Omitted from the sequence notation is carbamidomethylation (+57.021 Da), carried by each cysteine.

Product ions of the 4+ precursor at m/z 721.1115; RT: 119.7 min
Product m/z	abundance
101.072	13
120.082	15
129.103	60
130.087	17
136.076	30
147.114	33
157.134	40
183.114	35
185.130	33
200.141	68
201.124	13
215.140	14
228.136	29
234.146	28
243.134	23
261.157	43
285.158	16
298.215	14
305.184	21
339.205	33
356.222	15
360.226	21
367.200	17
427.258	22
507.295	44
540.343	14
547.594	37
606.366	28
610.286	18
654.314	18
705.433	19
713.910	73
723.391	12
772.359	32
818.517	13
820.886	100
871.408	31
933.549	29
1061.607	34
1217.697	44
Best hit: ALLELLDDSAVTPGETRPAYDGYEASK
Conf.: 0.90
PTMs: none
Elemental formula: C126H197N31O46
Theoretical neutral mass: 2880.4029 Da
Share of listed intensity explained: 45%
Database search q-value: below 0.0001
Precursor neutral mass: 2880.417 Da
Matched peaks: 820.886: y15++, 129.103: y1-H2O, 157.134: a2, 547.594: y15+++, 185.130: b2, 147.114: y1, 772.359: y14++, 871.408: y16++, 136.076: imm Y, 234.146: y2, 427.258: b4, 305.184: y3, 654.314: y6, 130.087: y1-NH3, 356.222: int(LLE), 540.343: b5, 298.215: b3

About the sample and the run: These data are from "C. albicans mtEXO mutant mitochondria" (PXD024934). The origin of the sample is Candida albicans. Proteolysis: trypsin. The instrument was LTQ Orbitrap Elite, and the fragmentation method was HCD.